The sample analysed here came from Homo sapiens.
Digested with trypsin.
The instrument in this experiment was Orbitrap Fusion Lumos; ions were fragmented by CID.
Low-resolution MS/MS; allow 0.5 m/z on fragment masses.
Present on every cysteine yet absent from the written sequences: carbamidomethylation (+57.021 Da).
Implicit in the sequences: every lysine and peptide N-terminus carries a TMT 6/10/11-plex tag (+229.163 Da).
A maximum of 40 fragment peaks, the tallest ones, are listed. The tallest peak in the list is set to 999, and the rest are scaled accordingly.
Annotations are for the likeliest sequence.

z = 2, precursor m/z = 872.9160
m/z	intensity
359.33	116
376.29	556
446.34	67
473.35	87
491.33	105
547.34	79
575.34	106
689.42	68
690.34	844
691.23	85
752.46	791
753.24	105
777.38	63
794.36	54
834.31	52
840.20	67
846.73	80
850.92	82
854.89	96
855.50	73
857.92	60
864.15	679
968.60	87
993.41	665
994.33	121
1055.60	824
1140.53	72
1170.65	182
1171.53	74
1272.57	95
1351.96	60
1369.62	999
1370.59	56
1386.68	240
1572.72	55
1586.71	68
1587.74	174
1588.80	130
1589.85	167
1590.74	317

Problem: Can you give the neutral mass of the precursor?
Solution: The neutral mass is 1743.817 Da, from (m/z − 1.00728) × 2.

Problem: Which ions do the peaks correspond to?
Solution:
376.29 → y1
491.33 → y2
752.46 → y4
968.60 → y6
1055.60 → y7
1170.65 → y8
1386.68 → y10
446.34 → b2
575.34 → b3
690.34 → b4
777.38 → b5
993.41 → b7
1140.53 → b8
1369.62 → b10
473.35 → y2-H2O
547.34 → a3
359.33 → b1 or y1-NH3
864.15 → precursor-H2O^2
691.23 → b4 M+1
994.33 → b7 M+1
1171.53 → y8 M+1
1370.59 → b10 M+1

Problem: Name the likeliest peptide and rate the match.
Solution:
1. ESEDSTDFNDK	0.99

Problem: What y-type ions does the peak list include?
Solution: y1, y2, y4, y6, y7, y8 and y10.

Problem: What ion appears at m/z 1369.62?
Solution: The peak at m/z 1369.62 is the ion b10, which here means the first 10 residues (ESEDSTDFND), charge 1+.